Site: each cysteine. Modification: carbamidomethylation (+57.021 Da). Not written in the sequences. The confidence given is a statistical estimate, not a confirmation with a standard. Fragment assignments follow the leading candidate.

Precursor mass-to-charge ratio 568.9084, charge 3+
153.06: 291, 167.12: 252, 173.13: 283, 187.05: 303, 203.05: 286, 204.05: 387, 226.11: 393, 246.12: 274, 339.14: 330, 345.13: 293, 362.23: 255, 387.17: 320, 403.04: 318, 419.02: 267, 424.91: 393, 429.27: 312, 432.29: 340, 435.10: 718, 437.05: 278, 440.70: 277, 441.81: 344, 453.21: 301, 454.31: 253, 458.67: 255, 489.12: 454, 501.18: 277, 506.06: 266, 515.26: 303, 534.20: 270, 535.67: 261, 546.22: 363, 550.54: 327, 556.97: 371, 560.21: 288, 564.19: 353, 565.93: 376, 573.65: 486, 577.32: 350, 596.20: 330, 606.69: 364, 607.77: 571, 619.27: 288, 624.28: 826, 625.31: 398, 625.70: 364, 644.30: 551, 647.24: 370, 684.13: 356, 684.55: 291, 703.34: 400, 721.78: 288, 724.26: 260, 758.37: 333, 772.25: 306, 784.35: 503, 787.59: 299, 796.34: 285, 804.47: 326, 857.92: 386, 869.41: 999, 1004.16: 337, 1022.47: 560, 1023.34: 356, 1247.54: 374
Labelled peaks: 458.67 = b7^2, 546.22 = y5
Peptide: M[Oxidation]GTWFFEDEIEPTS
How sure: weak

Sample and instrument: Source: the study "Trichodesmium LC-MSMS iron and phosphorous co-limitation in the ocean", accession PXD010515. The sample was taken from Trichodesmium erythraeum IMS101. Experimental condition: strain: IMS101. Digestion enzyme: trypsin. Acquisition instrument: Orbitrap Fusion. MS2 resolution: low (0.5 m/z tolerance).